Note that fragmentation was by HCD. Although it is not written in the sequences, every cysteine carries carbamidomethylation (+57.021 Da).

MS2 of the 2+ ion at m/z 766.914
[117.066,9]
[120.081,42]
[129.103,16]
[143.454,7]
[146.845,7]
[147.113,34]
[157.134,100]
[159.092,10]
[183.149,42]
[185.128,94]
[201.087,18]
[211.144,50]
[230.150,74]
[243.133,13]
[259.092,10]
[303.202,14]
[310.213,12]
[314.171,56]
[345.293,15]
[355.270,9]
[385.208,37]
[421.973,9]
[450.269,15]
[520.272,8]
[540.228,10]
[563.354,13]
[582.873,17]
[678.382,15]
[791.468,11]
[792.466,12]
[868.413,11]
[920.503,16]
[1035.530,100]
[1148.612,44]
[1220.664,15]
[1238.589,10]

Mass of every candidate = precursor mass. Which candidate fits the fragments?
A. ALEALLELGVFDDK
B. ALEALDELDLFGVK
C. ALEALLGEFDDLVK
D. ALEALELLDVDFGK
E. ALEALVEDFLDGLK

B, namely ALEALDELDLFGVK. How many b and y ions does each candidate match? 6 for A, 12 for B, 6 for C, 6 for D and 6 for E.

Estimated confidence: 99%
Marked peaks:
147.113: y(1)+
303.202: y(3)+
450.269: y(4)+
563.354: y(5)+
678.382: y(6)+
791.468: y(7)+
920.503: y(8)+
1035.530: y(9)+
1148.612: y(10)+
185.128: b(2)+
314.171: b(3)+
385.208: b(4)+
129.103: y(1)-H2O+
157.134: a(2)+
201.087: int. EA
243.133: int. LE
120.081: imm(F)